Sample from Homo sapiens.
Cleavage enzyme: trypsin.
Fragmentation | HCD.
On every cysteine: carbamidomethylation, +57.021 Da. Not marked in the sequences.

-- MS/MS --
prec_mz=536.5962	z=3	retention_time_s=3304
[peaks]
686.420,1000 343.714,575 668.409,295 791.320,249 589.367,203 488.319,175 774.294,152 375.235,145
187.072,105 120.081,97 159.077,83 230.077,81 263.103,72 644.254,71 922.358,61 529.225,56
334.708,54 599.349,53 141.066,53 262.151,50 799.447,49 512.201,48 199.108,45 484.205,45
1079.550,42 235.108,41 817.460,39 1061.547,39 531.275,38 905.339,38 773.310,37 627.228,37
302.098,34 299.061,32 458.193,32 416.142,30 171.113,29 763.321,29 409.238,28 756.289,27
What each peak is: 262.151 -> y2, 375.235 -> y3, 488.319 -> y4, 589.367 -> y5, 686.420 -> y6, 343.714 -> y6++, 817.460 -> y7, 409.238 -> y7++, 1079.550 -> y9, 187.072 -> b2, 302.098 -> b3, 416.142 -> b4, 529.225 -> b5, 644.254 -> b6, 791.320 -> b7, 922.358 -> b8, 668.409 -> y6-H2O, 334.708 -> y6-H2O++, 799.447 -> y7-H2O, 1061.547 -> y9-H2O, 531.275 -> y9-H2O++, 512.201 -> b5-NH3, 627.228 -> b6-NH3, 773.310 -> b7-H2O, 774.294 -> b7-NH3, 905.339 -> b8-NH3, 159.077 -> a2, 763.321 -> a7, 171.113 -> int PT-CO, 199.108 -> int PT, 230.077 -> int DN, 235.108 -> int DF-CO, 263.103 -> int DF, 120.081 -> immonium F
Suggested sequence: GEDNIDFMPTILSR, confident, 99%
Modified residues: none
Bond coverage: 11 of 13
Residues the ladder does not order: G1-E2, S13-R14